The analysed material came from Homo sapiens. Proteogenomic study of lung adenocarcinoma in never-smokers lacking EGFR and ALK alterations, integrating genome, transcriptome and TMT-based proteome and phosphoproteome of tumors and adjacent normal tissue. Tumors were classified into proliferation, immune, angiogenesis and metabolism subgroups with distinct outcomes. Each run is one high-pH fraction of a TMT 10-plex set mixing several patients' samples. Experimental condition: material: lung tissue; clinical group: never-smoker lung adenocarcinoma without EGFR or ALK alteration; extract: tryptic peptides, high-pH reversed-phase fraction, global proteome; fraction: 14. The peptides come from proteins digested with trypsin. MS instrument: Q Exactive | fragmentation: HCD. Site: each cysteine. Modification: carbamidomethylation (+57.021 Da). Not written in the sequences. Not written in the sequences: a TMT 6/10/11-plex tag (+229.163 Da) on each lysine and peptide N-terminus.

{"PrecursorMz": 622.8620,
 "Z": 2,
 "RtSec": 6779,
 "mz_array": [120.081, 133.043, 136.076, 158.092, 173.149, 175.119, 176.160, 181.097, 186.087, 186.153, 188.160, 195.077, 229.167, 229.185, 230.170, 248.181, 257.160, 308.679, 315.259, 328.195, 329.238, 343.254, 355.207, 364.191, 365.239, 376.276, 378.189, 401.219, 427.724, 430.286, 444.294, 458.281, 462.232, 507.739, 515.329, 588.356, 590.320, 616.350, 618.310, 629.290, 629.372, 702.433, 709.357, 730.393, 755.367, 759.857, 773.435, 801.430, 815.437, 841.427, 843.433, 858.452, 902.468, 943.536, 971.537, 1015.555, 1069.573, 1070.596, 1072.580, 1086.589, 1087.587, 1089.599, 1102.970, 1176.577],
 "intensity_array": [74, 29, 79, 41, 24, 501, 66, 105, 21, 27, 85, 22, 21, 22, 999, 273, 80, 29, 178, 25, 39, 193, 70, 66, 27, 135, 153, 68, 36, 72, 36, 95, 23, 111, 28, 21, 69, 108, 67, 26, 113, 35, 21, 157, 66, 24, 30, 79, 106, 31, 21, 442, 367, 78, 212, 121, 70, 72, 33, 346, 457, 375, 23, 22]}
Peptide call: ISGENAGLVR
Assignment confidence: 99%
Also possible: none found
Modified residues: only the fixed ones; Formula: C50[13C]4H94N15[15N]O17; Calculated mass: 1243.7087 Da; Intensity explained: 53%; Bonds covered: 8 of 9; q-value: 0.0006; Protein: Inter-alpha-trypsin inhibitor heavy chain H1 (ITIH1, P19827); Species: Homo sapiens; Neutral mass: 1243.709 Da; Peptide ends: one end was not made by the enzyme
Fragment matches:
* 158.092 = y1-NH3
* 175.119 = y1
* 230.170 = cleaved tag
* 257.160 = y2-NH3
* 315.259 = a1
* 343.254 = b1
* 430.286 = b2
* 444.294 = y4
* 515.329 = y5
* 588.356 = a4
* 616.350 = b4
* 629.372 = y6
* 730.393 = b5
* 773.435 = a6
* 801.430 = b6
* 815.437 = y8
* 841.427 = b7-NH3
* 858.452 = b7
* 902.468 = y9
* 943.536 = a8
* 971.537 = b8
* 1070.596 = b9